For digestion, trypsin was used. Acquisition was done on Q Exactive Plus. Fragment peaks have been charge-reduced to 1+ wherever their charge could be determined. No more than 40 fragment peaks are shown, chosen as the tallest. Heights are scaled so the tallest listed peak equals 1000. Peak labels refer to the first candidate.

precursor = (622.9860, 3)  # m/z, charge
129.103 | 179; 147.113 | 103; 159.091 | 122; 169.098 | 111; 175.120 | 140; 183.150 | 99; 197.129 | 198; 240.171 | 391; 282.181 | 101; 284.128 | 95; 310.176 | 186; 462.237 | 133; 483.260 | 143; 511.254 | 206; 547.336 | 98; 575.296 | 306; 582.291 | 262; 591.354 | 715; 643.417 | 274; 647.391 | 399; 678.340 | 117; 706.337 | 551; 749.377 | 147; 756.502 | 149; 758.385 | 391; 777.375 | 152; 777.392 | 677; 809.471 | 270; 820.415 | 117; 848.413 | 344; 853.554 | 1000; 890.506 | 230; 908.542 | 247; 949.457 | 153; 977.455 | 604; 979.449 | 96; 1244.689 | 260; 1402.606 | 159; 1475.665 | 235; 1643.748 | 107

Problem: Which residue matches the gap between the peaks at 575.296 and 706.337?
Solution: Gap 131.041: methionine (M), residue mass 131.040.

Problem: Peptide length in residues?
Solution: The peptide has 17 residues.

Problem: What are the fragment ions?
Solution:
mz,ion
129.103,y1-H2O
147.113,y1
282.181,int PAL
284.128,int ADP
310.176,y2
575.296,b5
591.354,y5
678.340,a6
706.337,b6
749.377,a7
777.375,b7
820.415,a8
848.413,b8
890.506,y8
949.457,a9
977.455,b9

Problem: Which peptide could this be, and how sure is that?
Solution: RFDGVMAAELADPALYK
Est. probability: 99%

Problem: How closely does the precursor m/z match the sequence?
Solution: The theoretical value, m/z 622.9855, yields a relative error of +0.9 ppm.

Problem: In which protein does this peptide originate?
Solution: Methionine--tRNA ligase (metG, A0A4Q2E7X3), residues 404 to 420.

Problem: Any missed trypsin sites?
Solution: After R1; 1 in total.

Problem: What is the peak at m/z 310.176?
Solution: That peak, m/z 310.176, is y2: the last 2 residues (YK), charge 1+.